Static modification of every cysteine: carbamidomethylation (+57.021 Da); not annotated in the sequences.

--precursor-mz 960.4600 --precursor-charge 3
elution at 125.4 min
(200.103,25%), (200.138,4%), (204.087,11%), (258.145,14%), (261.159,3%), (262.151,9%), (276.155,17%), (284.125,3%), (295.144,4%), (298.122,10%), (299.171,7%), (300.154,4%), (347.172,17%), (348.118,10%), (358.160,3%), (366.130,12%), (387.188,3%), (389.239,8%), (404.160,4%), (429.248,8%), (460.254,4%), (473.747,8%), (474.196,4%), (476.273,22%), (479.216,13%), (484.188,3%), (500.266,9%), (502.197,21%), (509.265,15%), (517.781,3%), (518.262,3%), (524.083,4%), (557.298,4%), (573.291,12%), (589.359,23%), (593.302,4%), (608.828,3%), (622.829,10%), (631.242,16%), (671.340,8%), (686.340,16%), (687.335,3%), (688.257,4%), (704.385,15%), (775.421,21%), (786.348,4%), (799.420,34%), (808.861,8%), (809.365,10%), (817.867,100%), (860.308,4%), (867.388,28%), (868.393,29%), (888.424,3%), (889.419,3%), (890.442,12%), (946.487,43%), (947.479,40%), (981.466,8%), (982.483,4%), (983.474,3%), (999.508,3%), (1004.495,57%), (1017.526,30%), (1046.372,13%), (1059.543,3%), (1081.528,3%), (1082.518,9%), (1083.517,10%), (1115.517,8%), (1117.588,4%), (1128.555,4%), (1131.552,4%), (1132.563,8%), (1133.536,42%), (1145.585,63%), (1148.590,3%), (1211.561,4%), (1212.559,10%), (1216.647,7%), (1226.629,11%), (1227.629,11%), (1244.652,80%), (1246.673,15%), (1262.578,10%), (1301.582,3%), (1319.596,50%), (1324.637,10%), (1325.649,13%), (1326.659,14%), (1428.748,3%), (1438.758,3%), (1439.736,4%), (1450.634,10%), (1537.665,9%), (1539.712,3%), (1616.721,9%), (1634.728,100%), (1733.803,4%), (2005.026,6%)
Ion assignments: {"276.155": "y(2)", "389.239": "y(3)", "476.273": "y(4)", "589.359": "y(5)", "704.385": "y(6)", "775.421": "y(7)", "890.442": "y(8)", "947.479": "y(9)", "1004.495": "y(10)", "1133.536": "y(11)", "1262.578": "y(12)", "1319.596": "y(13)", "1450.634": "y(14)", "1537.665": "y(15)", "1634.728": "y(16)", "817.867": "y(16) 2+", "1733.803": "y(17)", "867.388": "y(17) 2+", "258.145": "b(2)", "387.188": "b(3)", "500.266": "b(4)", "557.298": "b(5)", "686.340": "b(6)", "799.420": "b(7)", "946.487": "b(8)", "473.747": "b(8) 2+", "1017.526": "b(9)", "509.265": "b(9) 2+", "1145.585": "b(10)", "573.291": "b(10) 2+", "1244.652": "b(11)", "622.829": "b(11) 2+", "1428.748": "b(13)", "1115.517": "y(11)-H2O", "1301.582": "y(13)-H2O", "1616.721": "y(16)-H2O", "808.861": "y(16)-H2O 2+", "809.365": "y(16)-NH3 2+", "999.508": "b(9)-H2O", "1128.555": "b(10)-NH3", "1226.629": "b(11)-H2O", "1227.629": "b(11)-NH3", "1117.588": "a(10)", "200.103": "internal-AQ", "261.159": "internal-LF", "299.171": "internal-AQV", "300.154": "internal-ELG", "347.172": "internal-FAQ", "460.254": "internal-LFAQ", "502.197": "internal-PSMGE", "631.242": "internal-PSMGEE"}
Top candidate: KEELGELFAQVPSMGEEGGDADLSIEK with an M+1 precursor
Estimated confidence: very likely, 90%
Modifications: none; Elemental formula: C123H196N30O47S; Calculated monoisotopic mass: 2877.3590 Da; Explained intensity: 77%; Backbone bonds with an ion: 24 of 26; Protein: Spectrin beta chain, erythrocytic (SPTB, P11277); Residues: 1432-1458; Organism: Homo sapiens; Residues whose order the peaks leave open: K1-E2, E26-K27

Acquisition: The sample derives from Homo sapiens. Sample conditions: material: cord blood-derived erythroid cells; fraction: SCX fraction 2; method: Q Exactive, label-free. Enzyme: trypsin. Fragment ions were generated by HCD.